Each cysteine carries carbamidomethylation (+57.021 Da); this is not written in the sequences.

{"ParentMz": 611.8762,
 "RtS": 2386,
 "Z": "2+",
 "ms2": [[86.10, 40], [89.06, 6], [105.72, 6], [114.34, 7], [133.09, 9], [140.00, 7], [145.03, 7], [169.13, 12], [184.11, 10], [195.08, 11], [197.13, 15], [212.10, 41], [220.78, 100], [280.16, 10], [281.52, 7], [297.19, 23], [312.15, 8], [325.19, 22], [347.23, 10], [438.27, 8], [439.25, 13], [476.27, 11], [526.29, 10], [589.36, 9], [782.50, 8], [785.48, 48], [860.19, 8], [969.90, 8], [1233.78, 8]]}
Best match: [Delta:H(2)C(2)]-QGLLPVLESLK 90%
Modified residues: an acetaldehyde adduct on the N-terminus; Bond coverage: 6 of 10; Source protein: Apolipoprotein A-I (APOA1, P15497); Taxon: Bos taurus; Order taken from the database: Q1-G2, P5-V6, S9-K11
Ions assigned: 86.10: imm. L/I | 169.13: int. PV-28 | 184.11: a2 | 195.08: b2-17 | 197.13: int. PV | 212.10: b2 | 297.19: a3 | 325.19: b3 | 347.23: y3 | 438.27: b4 | 476.27: y4 | 526.29: int. PVLES | 589.36: y5 | 785.48: y7

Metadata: The sample originates from Plasmodium falciparum 3D7. The enzyme used for digestion was trypsin. Acquired on Q Exactive HF with HCD.